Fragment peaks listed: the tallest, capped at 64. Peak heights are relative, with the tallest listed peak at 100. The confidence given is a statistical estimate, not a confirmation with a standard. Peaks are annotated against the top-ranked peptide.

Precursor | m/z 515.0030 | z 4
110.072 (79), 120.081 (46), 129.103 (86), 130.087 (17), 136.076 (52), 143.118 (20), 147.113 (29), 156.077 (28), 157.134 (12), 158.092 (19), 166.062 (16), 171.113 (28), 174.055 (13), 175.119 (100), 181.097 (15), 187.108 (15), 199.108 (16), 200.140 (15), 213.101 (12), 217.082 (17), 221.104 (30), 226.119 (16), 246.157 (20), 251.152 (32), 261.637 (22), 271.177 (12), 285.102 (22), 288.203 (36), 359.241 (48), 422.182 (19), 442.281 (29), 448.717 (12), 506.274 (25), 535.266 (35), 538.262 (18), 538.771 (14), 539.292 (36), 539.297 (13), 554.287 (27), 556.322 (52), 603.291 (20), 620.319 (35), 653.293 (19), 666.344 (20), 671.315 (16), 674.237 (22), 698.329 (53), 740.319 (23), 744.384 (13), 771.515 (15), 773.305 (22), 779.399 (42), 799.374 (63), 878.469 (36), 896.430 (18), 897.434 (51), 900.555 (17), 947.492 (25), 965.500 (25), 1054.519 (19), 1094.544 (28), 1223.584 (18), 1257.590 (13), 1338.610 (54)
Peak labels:
y1: 175.119
y2: 288.203
y3: 359.241
y4: 506.274
y5: 620.319
b2: 285.102
b4: 554.287
b6: 779.399
b7: 878.469
b8: 965.500
b9: 1094.544
b10: 1223.584
b11: 1338.610
y1-NH3: 158.092
y2-NH3: 271.177
y4-CH4SO: 442.281
y5-CH4SO: 556.322
y5-NH3: 603.291
b2-CH4SO: 221.104
b8-H2O: 947.492
b9-H2O(2+): 538.771
immonium H: 110.072
Best candidate: M(ox)HLRPQVSEEDVNM(ox)AIR, 0.98
Monoisotopic mass: 2055.9830 Da; Error: -0.0 ppm; Matched intensity: 43%; Bond coverage: 13 of 16; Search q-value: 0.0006; Source protein: DNA replication licensing factor MCM2 (LOC118277869, A0A2H1WC07); Residues: 750-766; Organism: Spodoptera frugiperda; Neutral mass: 2055.983 Da; Order not shown by the fragments: M1-H2, L3-R4, P5-Q6

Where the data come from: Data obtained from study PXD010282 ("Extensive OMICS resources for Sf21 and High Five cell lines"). Species in the dataset: Spodoptera frugiperda and Trichoplusia ni. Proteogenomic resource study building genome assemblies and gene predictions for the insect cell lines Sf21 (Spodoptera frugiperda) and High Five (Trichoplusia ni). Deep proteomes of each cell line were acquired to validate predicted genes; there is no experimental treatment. The sample: strain: Sf21; material: cells; extract: tryptic peptides, high pH reversed-phase prefractionated; method: MaxQuant Andromeda peak list, HCD FTMS. Digestion protease: trypsin. Note that fragments of known charge are reported as if singly charged.